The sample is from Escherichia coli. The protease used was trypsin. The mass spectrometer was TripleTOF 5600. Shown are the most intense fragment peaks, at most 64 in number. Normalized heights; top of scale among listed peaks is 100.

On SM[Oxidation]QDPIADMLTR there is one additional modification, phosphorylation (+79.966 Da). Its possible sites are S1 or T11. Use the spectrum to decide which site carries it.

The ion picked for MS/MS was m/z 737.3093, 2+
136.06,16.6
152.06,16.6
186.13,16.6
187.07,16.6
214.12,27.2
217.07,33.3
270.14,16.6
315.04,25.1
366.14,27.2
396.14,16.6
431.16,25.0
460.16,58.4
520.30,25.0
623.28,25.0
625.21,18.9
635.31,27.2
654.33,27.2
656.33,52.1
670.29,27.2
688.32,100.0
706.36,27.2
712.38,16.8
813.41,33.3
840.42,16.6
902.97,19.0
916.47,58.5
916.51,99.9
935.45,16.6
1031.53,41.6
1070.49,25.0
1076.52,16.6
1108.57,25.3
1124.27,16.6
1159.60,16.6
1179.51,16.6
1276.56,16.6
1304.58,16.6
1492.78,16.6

So it is S1: S[Phospho]M[Oxidation]QDPIADMLTR. Evidence: y5+ at 635.31, y8+ at 916.51 and y9+ at 1031.53. Fits S1. Does not fit T11.

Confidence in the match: firm, 99%
Peak assignments:
mz,ion
187.07,internal AD
217.07,b2-H3PO4+
315.04,b2+
460.16,b4-H3PO4+
520.30,y4+
635.31,y5+
670.29,b6-H3PO4+
688.32,precursor-H3PO4++
706.36,y6+
916.51,y8+
1031.53,y9+
1159.60,y10+